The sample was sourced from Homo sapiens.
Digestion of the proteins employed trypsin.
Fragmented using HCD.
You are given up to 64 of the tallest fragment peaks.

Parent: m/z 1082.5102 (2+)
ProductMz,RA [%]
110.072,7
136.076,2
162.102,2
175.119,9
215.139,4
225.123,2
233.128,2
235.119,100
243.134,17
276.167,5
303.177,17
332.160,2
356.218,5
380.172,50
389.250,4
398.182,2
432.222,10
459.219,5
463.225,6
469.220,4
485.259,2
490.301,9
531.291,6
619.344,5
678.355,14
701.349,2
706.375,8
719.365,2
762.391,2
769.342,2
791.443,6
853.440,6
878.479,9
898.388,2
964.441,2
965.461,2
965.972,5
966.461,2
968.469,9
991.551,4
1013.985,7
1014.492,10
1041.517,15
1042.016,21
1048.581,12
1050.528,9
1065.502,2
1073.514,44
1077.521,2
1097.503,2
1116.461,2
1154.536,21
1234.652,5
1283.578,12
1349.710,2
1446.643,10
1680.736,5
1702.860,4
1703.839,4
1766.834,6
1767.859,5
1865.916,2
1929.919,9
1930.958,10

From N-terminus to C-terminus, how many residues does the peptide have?
18 residues.

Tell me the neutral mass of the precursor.
Computed: 2163.006 Da. Method: (m/z − 1.00728) × 2.

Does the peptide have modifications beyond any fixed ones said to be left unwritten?
Yes, specifically oxidation on M6.

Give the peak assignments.
y1	175.119
y2	303.177
y3	432.222
y4	531.291
y5	678.355
y6	791.443
y7	878.479
y8	991.551
y9	1048.581
y10	1234.652
y15	1766.834
y16	1929.919
y16++	965.461
y17++	1013.985
b2	235.119
b3	398.182
b4	469.220
b9	1116.461
y15-CH4SO	1702.860
y16-CH4SO	1865.916
b3-H2O	380.172
prec-H2O++	1073.514
int PYA	332.160
immonium H	110.072
immonium Y	136.076
y17++ isotope	1014.492

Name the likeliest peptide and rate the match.
1) HPYAAM[Oxidation]ENWGLSIFVEQR (confidence 90%)

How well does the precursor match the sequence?
The m/z calculates to 1082.5177, so the error is -6.9 ppm.

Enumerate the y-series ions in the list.
y1, y2, y3, y4, y5, y6, y7, y8, y9, y10, y15, y16 and y17.